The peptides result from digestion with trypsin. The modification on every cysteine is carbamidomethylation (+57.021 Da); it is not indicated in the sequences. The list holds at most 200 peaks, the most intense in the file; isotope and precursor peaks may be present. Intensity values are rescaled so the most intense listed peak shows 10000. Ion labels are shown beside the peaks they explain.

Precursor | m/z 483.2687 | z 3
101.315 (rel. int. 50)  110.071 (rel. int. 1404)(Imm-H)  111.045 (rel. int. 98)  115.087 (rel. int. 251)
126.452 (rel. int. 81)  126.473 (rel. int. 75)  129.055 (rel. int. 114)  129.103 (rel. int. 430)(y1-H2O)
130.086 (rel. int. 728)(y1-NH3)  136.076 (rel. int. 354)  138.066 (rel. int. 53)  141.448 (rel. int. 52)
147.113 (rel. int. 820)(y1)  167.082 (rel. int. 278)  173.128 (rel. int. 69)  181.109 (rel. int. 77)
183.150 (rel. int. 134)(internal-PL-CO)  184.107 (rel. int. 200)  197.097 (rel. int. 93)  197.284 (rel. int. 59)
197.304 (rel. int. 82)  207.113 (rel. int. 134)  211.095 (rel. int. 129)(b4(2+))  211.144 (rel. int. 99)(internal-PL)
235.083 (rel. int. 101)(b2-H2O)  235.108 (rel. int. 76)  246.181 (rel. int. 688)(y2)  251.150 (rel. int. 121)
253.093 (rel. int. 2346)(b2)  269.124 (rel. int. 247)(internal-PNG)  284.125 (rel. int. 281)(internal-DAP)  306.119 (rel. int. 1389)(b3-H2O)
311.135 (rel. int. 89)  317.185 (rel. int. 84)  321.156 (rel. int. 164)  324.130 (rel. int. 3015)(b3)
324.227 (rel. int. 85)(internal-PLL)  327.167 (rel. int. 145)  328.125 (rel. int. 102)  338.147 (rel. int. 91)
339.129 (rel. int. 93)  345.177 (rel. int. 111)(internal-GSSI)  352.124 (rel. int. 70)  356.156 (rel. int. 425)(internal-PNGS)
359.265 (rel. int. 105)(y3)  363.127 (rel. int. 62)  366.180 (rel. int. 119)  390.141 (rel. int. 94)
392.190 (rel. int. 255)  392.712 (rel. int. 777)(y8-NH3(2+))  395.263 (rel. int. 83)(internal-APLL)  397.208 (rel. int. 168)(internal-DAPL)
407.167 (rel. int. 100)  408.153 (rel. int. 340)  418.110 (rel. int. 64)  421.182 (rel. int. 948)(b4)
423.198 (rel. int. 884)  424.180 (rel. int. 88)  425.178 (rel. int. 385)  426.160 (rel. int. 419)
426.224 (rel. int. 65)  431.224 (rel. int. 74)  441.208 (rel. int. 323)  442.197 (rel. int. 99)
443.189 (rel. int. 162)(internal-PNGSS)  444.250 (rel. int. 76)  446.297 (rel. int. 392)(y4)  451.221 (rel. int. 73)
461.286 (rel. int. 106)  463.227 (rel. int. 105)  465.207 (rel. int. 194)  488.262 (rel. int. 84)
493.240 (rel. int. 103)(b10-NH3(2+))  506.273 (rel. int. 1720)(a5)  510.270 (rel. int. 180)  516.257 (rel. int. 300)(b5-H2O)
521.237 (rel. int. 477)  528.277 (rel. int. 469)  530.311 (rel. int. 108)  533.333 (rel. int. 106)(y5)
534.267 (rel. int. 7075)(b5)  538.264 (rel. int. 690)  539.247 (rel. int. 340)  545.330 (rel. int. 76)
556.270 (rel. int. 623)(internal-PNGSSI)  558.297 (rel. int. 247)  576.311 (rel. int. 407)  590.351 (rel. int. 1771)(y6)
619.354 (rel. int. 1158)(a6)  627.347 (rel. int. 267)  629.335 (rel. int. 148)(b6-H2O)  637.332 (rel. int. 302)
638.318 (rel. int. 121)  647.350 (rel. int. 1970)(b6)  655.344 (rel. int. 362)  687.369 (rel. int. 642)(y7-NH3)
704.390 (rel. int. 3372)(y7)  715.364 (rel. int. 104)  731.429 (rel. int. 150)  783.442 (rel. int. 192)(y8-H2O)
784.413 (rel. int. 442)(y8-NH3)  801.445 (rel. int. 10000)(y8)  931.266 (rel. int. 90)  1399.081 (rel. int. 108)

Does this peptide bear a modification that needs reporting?
The answer is no.

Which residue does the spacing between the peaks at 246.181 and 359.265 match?
The distance between the peaks is 113.084, which fits the residue mass of leucine or isoleucine (L/I), 113.084.

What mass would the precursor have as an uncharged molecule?
Neutral mass = 3 × (m/z − 1.00728) = 1446.784 Da.

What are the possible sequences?
#1 HDAPLLPNGSSIVK (99%)

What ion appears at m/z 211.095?
m/z 211.095: b4(2+), the first 4 residues (HDAP), charge 2+.